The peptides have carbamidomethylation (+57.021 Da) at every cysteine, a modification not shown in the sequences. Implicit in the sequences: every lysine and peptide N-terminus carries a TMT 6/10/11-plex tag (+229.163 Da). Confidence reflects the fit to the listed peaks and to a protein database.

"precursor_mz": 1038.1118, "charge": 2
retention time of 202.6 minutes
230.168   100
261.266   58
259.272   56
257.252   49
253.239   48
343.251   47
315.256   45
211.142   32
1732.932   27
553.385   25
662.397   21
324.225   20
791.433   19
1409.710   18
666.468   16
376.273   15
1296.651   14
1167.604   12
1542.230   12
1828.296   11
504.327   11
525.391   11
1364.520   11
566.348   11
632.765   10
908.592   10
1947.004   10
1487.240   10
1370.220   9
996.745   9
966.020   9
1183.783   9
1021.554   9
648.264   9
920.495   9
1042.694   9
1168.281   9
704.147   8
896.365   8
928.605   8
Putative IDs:
1. LPLIIEFTQESAQK (confidence 0.99)
Mods: only the fixed ones; Calculated mass: 2074.2080 Da; Precursor error: +0.5 ppm; Intensity explained: 49%; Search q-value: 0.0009; Measured neutral mass: 2074.209 Da; Residues whose order the peaks leave open: P2-L3, F7-Q9, S11-A12
What each peak is: 230.168 is tag ion, 315.256 is a1, 324.225 is PLI internal, 343.251 is b1, 376.273 is y1, 504.327 is y2, 525.391 is a3, 553.385 is b3, 566.348 is PLIIE internal, 662.397 is y4, 666.468 is b4, 791.433 is y5, 908.592 is b6, 1167.604 is y8, 1296.651 is y9, 1732.932 is y13

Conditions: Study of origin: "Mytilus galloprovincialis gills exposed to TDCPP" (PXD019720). Species of origin: Mytilus galloprovincialis. Conditions of this sample: run type: fraction series; material: gills; mixed conditions: control, solvent control (acetone) and TDCPP 10 µg/L at 7 and 28 days; extract: high pH reversed-phase peptide fraction; fraction: fraction 7. Enzymatic digestion was performed using trypsin. The spectra were recorded on LTQ Orbitrap Elite.